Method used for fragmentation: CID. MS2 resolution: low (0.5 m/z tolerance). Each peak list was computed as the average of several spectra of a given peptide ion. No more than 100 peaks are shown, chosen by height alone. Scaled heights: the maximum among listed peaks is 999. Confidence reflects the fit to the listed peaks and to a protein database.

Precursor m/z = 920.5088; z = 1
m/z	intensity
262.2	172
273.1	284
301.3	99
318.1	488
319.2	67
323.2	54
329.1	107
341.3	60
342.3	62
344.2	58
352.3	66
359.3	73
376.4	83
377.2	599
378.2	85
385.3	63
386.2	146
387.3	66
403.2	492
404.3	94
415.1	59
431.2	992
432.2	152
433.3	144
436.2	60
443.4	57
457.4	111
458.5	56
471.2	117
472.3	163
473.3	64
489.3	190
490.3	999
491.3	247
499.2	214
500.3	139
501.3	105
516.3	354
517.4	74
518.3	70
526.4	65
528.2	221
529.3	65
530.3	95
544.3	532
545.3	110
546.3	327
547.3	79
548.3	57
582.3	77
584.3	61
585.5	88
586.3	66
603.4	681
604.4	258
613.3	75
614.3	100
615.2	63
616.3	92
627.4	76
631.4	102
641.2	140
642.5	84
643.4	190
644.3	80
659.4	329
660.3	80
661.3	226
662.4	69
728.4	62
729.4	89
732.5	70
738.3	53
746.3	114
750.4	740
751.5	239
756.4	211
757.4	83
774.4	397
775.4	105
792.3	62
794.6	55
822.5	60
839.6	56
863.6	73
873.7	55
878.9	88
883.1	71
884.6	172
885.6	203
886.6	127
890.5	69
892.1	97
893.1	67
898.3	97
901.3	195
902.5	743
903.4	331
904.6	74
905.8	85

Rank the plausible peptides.
GLFIIDDK
Certainty: 99%

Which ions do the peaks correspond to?
y2: 262.2
b3: 318.1
y3: 377.2
y3 M+1: 378.2
a4: 403.2
b4: 431.2
b4 M+1: 432.2
y4: 490.3
y4 M+1: 491.3
a5: 516.3
b5: 544.3
b5 M+1: 545.3
y5: 603.4
y5 M+1: 604.4
a6: 631.4
b6: 659.4
b6 M+1: 660.3
y6: 750.4
y6 M+1: 751.5
b7-H2O: 756.4
b7-H2O M+1: 757.4
b7: 774.4
b7 M+1: 775.4
prec-H2O: 902.5

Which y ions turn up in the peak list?
y2, y3, y4, y5 and y6.

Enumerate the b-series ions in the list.
b3, b4, b5, b6 and b7.

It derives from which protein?
Peroxiredoxin-1 (Prdx1, Q63716), residues 129 to 136; the same sequence is also encoded elsewhere (other genes: 1).